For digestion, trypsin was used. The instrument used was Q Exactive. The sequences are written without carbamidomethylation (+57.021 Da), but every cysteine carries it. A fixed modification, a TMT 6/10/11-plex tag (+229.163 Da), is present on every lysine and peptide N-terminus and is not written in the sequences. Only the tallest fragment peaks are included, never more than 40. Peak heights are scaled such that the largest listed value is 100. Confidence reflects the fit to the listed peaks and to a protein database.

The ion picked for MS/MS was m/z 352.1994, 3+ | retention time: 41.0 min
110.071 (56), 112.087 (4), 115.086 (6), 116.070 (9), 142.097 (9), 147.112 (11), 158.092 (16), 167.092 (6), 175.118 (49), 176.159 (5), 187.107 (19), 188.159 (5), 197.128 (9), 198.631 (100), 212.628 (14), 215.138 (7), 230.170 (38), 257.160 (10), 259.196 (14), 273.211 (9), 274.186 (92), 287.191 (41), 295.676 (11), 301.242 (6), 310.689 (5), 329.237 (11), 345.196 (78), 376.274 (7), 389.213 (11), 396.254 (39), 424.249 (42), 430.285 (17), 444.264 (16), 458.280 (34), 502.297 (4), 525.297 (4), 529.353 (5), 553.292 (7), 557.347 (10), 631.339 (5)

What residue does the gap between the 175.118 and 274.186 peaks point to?
Subtraction gives 99.068, which matches the residue mass of valine (V) (99.068).

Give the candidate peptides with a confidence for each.
1. GHELDVR (confidence 99%)

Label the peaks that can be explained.
m/z 110.071: H immonium
m/z 112.087: R-NH3 immonium
m/z 158.092: y1-NH3
m/z 175.118: y1
m/z 212.628: b2²⁺
m/z 230.170: cleaved tag
m/z 257.160: y2-NH3
m/z 259.196: a1
m/z 274.186: y2
m/z 287.191: b1
m/z 389.213: y3
m/z 396.254: a2
m/z 424.249: b2
m/z 502.297: y4
m/z 525.297: a3
m/z 553.292: b3
m/z 631.339: y5

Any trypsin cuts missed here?
No missed cleavages.

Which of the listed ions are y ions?
y1, y2, y3, y4 and y5.

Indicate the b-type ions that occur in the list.
b1, b2 and b3.

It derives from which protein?
Phospholipase A-2-activating protein (PLAA, Q9Y263), residues 16 to 22.